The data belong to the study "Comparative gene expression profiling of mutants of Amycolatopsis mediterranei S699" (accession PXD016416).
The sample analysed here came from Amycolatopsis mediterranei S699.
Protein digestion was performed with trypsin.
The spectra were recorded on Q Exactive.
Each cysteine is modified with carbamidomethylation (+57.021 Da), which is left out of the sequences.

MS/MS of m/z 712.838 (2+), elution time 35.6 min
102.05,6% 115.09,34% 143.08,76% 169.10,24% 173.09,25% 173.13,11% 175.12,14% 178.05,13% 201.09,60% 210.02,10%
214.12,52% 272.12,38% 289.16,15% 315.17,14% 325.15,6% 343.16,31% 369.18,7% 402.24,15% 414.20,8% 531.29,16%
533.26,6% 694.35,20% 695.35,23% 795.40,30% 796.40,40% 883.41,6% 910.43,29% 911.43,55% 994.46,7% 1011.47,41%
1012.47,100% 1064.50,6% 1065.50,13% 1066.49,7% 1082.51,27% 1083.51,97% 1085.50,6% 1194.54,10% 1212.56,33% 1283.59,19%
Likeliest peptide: AAAEATDTYELNR (secure)
Modified residues: none
Chemical formula: C59H93N17O24
Theoretical neutral mass: 1423.6579 Da
Intensity explained: 54%
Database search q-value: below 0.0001
Protein match: Fe-S cluster assembly protein SufD (RAM_14385, A0A9R0NVL4)
Residues: 287-299
Measured neutral mass: 1423.661 Da
Order taken from the database: none
Matched peaks: imm(E) 102.05 | a(2) 115.09 | b(2) 143.08 | internal AT 173.09 | y(1) 175.12 | internal AE 201.09 | b(3) 214.12 | internal AAE 272.12 | y(2) 289.16 | a(4) 315.17 | b(4)-H2O 325.15 | b(4) 343.16 | y(3) 402.24 | b(5) 414.20 | y(4) 531.29 | y(5) 694.35 | y(6) 795.40 | y(7) 910.43 | y(8) 1011.47 | y(9)-H2O 1064.50 | y(9) 1082.51